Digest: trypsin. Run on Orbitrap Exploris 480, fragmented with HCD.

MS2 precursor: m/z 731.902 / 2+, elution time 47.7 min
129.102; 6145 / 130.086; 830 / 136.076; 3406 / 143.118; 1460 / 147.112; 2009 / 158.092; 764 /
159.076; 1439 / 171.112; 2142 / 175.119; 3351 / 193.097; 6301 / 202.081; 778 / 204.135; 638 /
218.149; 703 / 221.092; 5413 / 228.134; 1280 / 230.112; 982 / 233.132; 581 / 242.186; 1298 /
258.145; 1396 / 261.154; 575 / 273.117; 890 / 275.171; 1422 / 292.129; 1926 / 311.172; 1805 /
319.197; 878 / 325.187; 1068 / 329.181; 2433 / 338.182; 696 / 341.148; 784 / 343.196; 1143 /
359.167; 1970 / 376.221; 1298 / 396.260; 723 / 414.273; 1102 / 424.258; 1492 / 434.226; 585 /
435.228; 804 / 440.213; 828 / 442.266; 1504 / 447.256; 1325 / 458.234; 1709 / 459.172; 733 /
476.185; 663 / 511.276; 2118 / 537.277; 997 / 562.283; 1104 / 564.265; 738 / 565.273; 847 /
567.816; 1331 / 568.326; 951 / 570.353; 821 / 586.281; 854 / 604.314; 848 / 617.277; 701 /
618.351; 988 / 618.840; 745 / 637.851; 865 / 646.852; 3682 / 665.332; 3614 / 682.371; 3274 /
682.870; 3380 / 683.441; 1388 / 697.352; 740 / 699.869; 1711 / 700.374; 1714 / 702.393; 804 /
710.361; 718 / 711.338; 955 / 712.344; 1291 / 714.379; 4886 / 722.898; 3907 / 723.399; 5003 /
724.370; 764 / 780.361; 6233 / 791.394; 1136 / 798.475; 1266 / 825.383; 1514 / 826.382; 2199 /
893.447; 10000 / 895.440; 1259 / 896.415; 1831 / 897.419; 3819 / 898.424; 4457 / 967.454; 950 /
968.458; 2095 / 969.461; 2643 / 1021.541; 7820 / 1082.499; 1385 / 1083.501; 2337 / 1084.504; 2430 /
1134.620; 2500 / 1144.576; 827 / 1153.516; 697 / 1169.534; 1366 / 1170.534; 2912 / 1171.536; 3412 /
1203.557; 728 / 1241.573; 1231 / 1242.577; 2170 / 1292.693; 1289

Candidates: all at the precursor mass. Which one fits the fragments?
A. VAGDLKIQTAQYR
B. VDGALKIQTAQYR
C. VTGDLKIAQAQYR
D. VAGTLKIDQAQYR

Option D. Counting the matched b and y ions gives 9 for A, 4 for B, 7 for C and 19 for D.

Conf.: 0.99
Fragment matches: 136.076 -> immonium Y; 143.118 -> a_2; 158.092 -> y_1-NH3; 159.076 -> internal GT; 171.112 -> b_2; 175.119 -> y_1; 228.134 -> b_3; 230.112 -> internal AGT; 242.186 -> internal LK; 292.129 -> internal QY; 311.172 -> b_4-H2O; 329.181 -> b_4; 338.182 -> y_2; 343.196 -> internal AGTL; 414.273 -> a_5; 424.258 -> b_5-H2O; 442.266 -> b_5; 511.276 -> y_8(2+); 537.277 -> y_4; 567.816 -> y_9(2+); 637.851 -> y_11-H2O(2+); 646.852 -> y_11(2+); 665.332 -> y_5; 682.371 -> y_12(2+); 682.870 -> y_12(2+) M+1; 683.441 -> b_7; 722.898 -> precursor-H2O(2+); 723.399 -> precursor-H2O(2+) M+1; 780.361 -> y_6; 798.475 -> b_8; 893.447 -> y_7; 1021.541 -> y_8; 1134.620 -> y_9; 1292.693 -> y_11